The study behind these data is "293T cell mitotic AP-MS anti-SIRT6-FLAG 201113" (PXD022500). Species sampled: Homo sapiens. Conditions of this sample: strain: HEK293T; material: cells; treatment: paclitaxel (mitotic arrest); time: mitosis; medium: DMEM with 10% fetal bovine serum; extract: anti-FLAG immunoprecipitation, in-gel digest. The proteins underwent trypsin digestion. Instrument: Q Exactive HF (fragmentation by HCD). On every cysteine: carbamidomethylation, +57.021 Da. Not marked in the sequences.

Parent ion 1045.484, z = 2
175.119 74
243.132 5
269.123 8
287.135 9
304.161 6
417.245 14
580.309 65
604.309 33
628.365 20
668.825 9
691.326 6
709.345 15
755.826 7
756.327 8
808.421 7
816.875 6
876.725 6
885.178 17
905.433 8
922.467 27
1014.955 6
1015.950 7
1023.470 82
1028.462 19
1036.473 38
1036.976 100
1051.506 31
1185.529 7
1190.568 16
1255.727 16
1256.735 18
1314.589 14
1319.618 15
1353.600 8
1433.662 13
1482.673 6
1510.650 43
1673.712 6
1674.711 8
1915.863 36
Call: TGYGGGFNERENVEYIER, 99%
Explained intensity: 71%
Backbone bonds with an ion: 10 of 17
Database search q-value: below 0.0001
Organism: Homo sapiens
Residues the ladder does not order: T1-N8
Fragment assignments: y1 175.119; y2 304.161; y3 417.245; y4 580.309; y5 709.345; y6 808.421; y7 922.467; y8 1051.506; y9²⁺ 604.309; y10²⁺ 668.825; b14 1510.650; b14²⁺ 755.826; b15 1673.712; b17 1915.863; y2-NH3 287.135; y7-NH3 905.433; y9-NH3 1190.568; y10-NH3 1319.618; y11-NH3 1433.662; precursor-H2O²⁺ 1036.473; precursor-NH3²⁺ 1036.976; internal IE 243.132; b14²⁺ iso1 756.327; b15 iso1 1674.711